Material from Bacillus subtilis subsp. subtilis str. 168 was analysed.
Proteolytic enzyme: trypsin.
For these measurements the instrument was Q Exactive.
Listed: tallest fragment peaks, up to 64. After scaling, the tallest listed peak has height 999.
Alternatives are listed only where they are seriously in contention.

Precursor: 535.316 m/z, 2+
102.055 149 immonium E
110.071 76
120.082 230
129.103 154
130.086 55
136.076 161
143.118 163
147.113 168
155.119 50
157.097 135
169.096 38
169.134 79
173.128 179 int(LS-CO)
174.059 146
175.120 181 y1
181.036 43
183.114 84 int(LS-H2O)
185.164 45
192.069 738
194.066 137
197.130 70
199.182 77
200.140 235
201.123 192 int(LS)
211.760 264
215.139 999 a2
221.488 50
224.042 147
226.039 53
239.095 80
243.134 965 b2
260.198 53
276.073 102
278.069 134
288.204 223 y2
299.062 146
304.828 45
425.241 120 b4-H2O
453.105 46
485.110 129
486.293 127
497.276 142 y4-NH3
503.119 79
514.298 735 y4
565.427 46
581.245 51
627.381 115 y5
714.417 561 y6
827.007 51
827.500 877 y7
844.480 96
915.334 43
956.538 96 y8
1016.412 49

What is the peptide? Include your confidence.
1. LELSIPELR [confident]

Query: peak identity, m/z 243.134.
At m/z 243.134 the ion is b2, which denotes the first 2 residues (LE), charge 1+.

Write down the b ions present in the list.
b2.

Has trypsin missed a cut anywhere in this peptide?
No missed cleavages.